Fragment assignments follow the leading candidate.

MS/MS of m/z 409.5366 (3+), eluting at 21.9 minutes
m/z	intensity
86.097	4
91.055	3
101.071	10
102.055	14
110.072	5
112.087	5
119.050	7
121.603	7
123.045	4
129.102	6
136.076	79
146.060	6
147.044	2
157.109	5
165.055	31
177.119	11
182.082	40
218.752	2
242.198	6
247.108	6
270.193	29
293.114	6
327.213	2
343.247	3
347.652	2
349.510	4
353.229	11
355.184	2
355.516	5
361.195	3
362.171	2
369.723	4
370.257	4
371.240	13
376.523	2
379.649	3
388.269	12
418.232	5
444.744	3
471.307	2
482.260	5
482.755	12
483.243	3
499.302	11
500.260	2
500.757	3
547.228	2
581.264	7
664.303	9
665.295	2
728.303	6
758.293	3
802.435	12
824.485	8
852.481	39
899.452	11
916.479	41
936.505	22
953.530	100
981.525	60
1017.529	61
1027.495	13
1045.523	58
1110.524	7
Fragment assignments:
m/z 182.082: y1
m/z 581.264: y4
m/z 728.303: y5
m/z 270.193: b2
m/z 371.240: b3
m/z 499.302: b4
m/z 802.435: b6
m/z 916.479: b7
m/z 1045.523: b8
m/z 293.114: y2-H2O
m/z 664.303: y5-CH4SO
m/z 353.229: b3-H2O
m/z 177.119: b3-H2O^2+
m/z 852.481: b7-CH4SO
m/z 899.452: b7-NH3
m/z 981.525: b8-CH4SO
m/z 242.198: a2
m/z 343.247: a3
m/z 471.307: a4
m/z 1017.529: a8
m/z 547.228: int. M(+15.99)RNE
m/z 86.097: imm(L/I)
m/z 101.071: imm(Q)
m/z 102.055: imm(E)
m/z 112.087: imm(R-NH3)
m/z 136.076: imm(Y)
First choice: RLTQM(+15.99)RNEY (prob. 99%)
Calculated mass: 1225.5874 Da
Error: +0.5 ppm
Intensity explained: 63%
Cleavages seen: 7 of 8
From protein: Ninein (NIN, Q8N4C6)
Residues: 532-540
Protein's organism: Homo sapiens

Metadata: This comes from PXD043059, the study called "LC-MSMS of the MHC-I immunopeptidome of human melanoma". The material is from Homo sapiens. Conditions of this sample: extract: MHC class I immunoprecipitated peptides. The spectra come from peptides that were not subjected to protease digestion. The instrument used was orbitrap.